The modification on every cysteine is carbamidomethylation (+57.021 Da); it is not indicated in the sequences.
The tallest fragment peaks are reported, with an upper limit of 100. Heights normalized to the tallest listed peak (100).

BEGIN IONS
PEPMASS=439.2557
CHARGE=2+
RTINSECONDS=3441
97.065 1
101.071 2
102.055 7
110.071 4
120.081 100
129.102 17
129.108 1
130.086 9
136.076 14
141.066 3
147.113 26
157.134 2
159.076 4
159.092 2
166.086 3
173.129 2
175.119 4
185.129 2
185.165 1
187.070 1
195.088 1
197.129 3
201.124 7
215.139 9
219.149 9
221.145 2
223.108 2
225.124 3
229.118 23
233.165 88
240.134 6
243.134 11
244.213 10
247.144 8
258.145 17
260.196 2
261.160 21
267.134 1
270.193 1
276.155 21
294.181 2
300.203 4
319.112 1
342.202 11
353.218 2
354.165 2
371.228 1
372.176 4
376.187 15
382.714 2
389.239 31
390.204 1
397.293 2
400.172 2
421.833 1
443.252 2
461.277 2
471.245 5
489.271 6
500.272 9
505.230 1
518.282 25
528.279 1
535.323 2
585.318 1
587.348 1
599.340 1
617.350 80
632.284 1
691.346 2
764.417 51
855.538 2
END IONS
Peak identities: 147.113 y1 | 276.155 y2 | 389.239 y3 | 518.282 y4 | 617.350 y5 | 764.417 y6 | 382.714 y6++ | 261.160 b2 | 489.271 b4 | 129.102 y1-H2O | 130.086 y1-NH3 | 258.145 y2-H2O | 371.228 y3-H2O | 500.272 y4-H2O | 599.340 y5-H2O | 233.165 a2 | 461.277 a4 | 201.124 internal VE-CO | 215.139 internal EL-CO | 219.149 internal FV-CO | 225.124 internal EL-H2O | 229.118 internal VE | 243.134 internal EL | 247.144 internal FV | 342.202 internal VEL | 354.165 internal ELE-H2O | 372.176 internal ELE | 376.187 internal FVE | 471.245 internal VELE | 102.055 imm E | 120.081 imm F
Best candidate: LFVELEK (99%)
Modifications: none | Formula: C42H68N8O12 | Calculated mass: 876.4957 Da | Explained intensity: 86% | Cleavages seen: 6 of 6 | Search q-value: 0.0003 | Protein: Proteasome regulatory subunit, putative (EHI_054230, C4M6T7) | Protein's organism: Entamoeba histolytica | Order taken from the database: none

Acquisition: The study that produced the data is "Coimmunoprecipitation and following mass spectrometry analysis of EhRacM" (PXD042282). Organism of origin: Entamoeba histolytica HM-1:IMSS. DSP crosslinking, anti-HA agarose immunoprecipitation, HA-peptide elution; SP3 cleanup, reduction/alkylation, on-bead trypsin digestion; nanoLC C18 reverse-phase, Orbitrap Fusion Lumos DDA with HCD; Mascot/Scaffold search. Sample details: strain: HM-1:IMSS; material: trophozoites; genotype: HA-EhRacM overexpression; treatment: DSP crosslinking; medium: BIS medium; extract: anti-HA co-immunoprecipitation eluate. Digest: trypsin. Instrument for these spectra: Orbitrap Fusion Lumos.